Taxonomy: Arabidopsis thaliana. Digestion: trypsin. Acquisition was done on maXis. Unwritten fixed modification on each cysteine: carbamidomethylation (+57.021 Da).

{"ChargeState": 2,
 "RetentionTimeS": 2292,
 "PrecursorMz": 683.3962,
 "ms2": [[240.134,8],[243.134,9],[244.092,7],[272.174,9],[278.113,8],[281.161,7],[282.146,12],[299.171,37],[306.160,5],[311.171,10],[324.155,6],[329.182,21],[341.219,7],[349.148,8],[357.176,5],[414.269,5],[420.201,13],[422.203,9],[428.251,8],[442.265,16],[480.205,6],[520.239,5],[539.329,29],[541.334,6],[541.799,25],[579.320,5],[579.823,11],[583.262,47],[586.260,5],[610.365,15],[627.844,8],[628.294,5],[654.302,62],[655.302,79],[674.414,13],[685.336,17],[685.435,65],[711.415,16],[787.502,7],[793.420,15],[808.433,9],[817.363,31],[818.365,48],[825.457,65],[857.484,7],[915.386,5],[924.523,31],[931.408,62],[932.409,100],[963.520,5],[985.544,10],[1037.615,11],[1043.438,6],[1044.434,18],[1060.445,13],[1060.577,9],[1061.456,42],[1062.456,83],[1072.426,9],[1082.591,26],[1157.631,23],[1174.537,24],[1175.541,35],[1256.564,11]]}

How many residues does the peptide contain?
13 residues.

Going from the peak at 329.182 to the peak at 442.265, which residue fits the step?
The spacing of 113.083 matches leucine or isoleucine (L/I), whose residue mass is 113.084.

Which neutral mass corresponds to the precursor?
In daltons, 1364.778, from (m/z − 1.00728) × 2.

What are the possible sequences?
- ISQLVNTAPGIPR, probability 99%

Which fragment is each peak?
825.46 y8+, 539.33 y5+, 329.18 b3+, 711.42 y7+, 442.27 b4+, 610.37 y6+, 1037.62 y10+, 311.17 b3-H2O+, 808.43 y8-NH3+, 272.17 y2+, 541.33 b5+, 414.27 a4+, 963.52 b10-H2O+

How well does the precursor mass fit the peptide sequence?
Since the calculated m/z is 683.3961, the error works out to +0.2 ppm.

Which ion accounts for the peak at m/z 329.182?
That's b3+ at m/z 329.182, in other words the first 3 residues (ISQ), charge 1+.

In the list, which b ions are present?
b3, b4 and b5.